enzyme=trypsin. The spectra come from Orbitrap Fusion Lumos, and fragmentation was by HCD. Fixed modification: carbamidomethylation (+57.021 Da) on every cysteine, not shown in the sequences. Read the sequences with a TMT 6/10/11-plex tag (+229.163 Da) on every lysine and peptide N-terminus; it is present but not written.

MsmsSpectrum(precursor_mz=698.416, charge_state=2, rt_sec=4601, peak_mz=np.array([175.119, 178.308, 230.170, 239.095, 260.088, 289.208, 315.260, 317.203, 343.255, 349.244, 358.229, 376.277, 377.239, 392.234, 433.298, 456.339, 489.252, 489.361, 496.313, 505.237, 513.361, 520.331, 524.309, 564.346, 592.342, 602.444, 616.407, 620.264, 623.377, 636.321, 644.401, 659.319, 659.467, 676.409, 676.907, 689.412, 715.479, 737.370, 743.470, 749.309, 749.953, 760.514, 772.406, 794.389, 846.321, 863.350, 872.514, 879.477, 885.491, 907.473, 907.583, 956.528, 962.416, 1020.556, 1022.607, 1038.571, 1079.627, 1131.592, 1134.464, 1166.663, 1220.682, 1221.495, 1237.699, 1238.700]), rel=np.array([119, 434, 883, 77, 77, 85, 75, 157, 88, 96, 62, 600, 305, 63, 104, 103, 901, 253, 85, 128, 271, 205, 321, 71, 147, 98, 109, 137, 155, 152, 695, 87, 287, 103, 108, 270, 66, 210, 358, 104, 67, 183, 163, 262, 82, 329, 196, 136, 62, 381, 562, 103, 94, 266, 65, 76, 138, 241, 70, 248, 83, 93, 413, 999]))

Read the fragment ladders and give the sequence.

Since the precursor at m/z 698.416 has charge 2+, its neutral mass is 1394.817 Da.

From a start of water plus a proton (19.018), the y ions read from the C-terminal end:
y1 376.277: +357.259 = K(+229.16)
y2 489.361: +113.084 = L/I
y3 602.444: +113.083 = L/I
y4 659.467: +57.023 = G
y5 760.514: +101.047 = T
y6 907.583: +147.069 = F
y7 1022.607: +115.024 = D
y8 1079.627: +57.020 = G
From the end of the y ladder to the whole peptide (MH+): 316.20 = S with the terminal +229.16

From the N-terminus, the b series, with one proton (1.007) as its origin:
b1 317.203: +316.196 = S with the terminal +229.16
b3 489.252: +172.049 = perhaps D + G (order unknown)
b4 636.321: +147.069 = F
b5 737.370: +101.049 = T
b6 794.389: +57.019 = G
b7 907.473: +113.084 = L/I
b8 1020.556: +113.083 = L/I
Remainder from the last b ion to MH+ minus water: 357.26 = K(+229.16)

This spectrum was matched to SGDFTGLLK, which has a computed mass of 1394.818 Da. The masses do not tell L from I, so that choice is not read from the ladders.

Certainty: firm
Fragment annotation: y1 (376.277); y2 (489.361); y3 (602.444); y4 (659.467); y5 (760.514); y6 (907.583); y7 (1022.607); y8 (1079.627); b1 (317.203); b3 (489.252); b4 (636.321); b5 (737.370); b6 (794.389); b7 (907.473); b8 (1020.556); a1 (289.208); a7 (879.477); precursor-H2O²⁺ (689.412); cleaved tag (230.170)
Another precursor seems to contribute: QGDEILAVNGMDVSGK [z=3] - y2 (433.298); y3 (520.331); b4 (659.319); b5 (772.406); b6 (885.491); b7 (956.528)